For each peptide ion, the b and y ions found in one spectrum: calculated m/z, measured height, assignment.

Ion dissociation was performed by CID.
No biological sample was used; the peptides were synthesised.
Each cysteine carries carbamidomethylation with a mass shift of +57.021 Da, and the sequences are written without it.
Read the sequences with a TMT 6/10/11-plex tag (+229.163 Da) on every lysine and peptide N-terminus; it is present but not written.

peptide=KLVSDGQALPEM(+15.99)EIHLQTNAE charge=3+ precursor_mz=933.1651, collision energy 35
350.76 1 b2++
400.29 4 b3++
434.19 2 y4
443.81 2 b4++
501.32 28 b5++
529.83 3 b6++
562.25 2 y5
587.43 3 b1
593.86 25 b7++
629.38 84 b8++
665.80 2 y11++
675.33 3 y6
685.92 100 b9++
700.51 1 b2
714.33 6 y12++
734.45 1 b10++
770.87 3 y13++
799.58 8 b3
806.39 2 y14++
812.39 9 y7
870.42 2 y15++
872.49 5 b12++
886.61 2 b4
937.01 5 b13++
993.55 14 b14++
1001.64 5 b5
1054.52 3 y9
1058.66 2 b6
1062.08 13 b15++
1118.62 12 b16++
1182.65 12 b17++
1186.72 4 b7
1201.55 2 y10
1233.18 1 b18++
1257.76 7 b8
1290.20 1 b19++
1325.72 1 b20++
1370.84 19 b9
1427.65 28 y12
1540.73 2 y13
1611.77 1 y14
1796.85 3 y16

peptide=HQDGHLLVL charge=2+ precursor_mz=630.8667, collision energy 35
402.70 13 b5++
459.24 37 b6++
515.79 87 b7++
565.32 100 b8++
610.31 7 b3
651.42 2 y6
804.40 4 b5
917.48 3 b6
1030.56 1 b7

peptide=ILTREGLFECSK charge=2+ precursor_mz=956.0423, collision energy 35
343.25 19 b1
376.28 39 y1
456.34 23 b2
463.31 23 y2
557.39 15 b3
580.36 4 b8++
623.34 90 y3
644.88 14 b9++
677.85 8 y9++
713.49 31 b4
724.89 8 b10++
728.38 7 y10++
752.38 34 y4
768.41 8 b11++
784.92 21 y11++
842.53 42 b5
899.45 51 y5
1012.53 30 y6
1069.55 83 y7
1159.70 26 b8
1198.60 44 y8
1288.75 100 b9
1354.70 13 y9
1448.78 13 b10
1455.75 17 y10
1535.81 25 b11
1568.83 28 y11